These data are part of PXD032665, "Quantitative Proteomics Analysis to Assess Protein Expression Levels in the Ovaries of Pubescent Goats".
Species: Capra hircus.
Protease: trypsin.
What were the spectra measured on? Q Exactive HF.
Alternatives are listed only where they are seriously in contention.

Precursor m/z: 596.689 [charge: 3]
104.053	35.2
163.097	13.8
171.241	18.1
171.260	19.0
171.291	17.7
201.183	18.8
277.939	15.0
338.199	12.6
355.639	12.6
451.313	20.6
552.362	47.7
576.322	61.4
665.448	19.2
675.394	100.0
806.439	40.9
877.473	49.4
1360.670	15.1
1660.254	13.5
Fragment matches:
mz,ion
451.313,y1+ +K[+304.2054]
552.362,y2+ +T
665.448,y3+ +L
576.322,b3+ +[+304.2054]-AEA
675.394,b4+ +V
806.439,b5+ +M
877.473,b6+ +A
104.053,immonium M
Candidate peptides:
1) [+304.2054]-AEAVMAVFLTK[+304.2054] | almost certain, 99%
Mods: an iTRAQ 8-plex tag on the N-terminus and an iTRAQ 8-plex tag on K11; Share of listed intensity explained: 71%; Bond coverage: 7 of 10; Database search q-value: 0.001; Observed mass: 1787.045 Da; Residues whose order the peaks leave open: A1-A3, V7-F8